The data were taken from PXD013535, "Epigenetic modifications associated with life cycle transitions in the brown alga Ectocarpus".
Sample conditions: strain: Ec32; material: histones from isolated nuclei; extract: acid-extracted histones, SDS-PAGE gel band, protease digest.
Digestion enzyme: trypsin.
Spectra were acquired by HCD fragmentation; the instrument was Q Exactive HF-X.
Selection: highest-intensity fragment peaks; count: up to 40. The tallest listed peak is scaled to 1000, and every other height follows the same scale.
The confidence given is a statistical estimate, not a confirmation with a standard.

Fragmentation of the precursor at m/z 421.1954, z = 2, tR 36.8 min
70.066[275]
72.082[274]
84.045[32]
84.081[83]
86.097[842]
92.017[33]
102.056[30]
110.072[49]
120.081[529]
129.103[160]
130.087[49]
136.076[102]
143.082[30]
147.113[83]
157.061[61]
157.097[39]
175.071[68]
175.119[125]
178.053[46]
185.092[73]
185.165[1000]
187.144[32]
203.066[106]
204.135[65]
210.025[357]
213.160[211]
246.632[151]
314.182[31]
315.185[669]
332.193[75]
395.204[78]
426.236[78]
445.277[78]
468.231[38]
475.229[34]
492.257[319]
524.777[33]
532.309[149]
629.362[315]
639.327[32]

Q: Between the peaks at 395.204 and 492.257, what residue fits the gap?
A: Gap of 97.053 observed, consistent with residue mass 97.053 for proline (P).

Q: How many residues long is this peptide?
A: It has 7 residues.

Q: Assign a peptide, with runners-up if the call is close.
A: SDFPGYR [very likely]

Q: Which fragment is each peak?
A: 175.12: y1, 395.20: y3, 492.26: y4, 246.63: y4++, 639.33: y5, 203.07: b2, 475.23: y4-NH3, 175.07: a2, 70.07: Imm-P, 120.08: Imm-F, 136.08: Imm-Y

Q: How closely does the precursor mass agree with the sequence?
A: The error is -0.4 ppm, given a calculated m/z of 421.1956.

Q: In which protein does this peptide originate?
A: Trigger factor ribosome-binding bacterial domain-containing protein (Esi_0195_0023, D7FPQ2), residues 102 to 108.

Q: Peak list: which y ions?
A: y1, y3, y4 and y5.

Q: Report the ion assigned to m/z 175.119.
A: Ion: y1. m/z: 175.119. Corresponds to the last residue (R), charge 1+.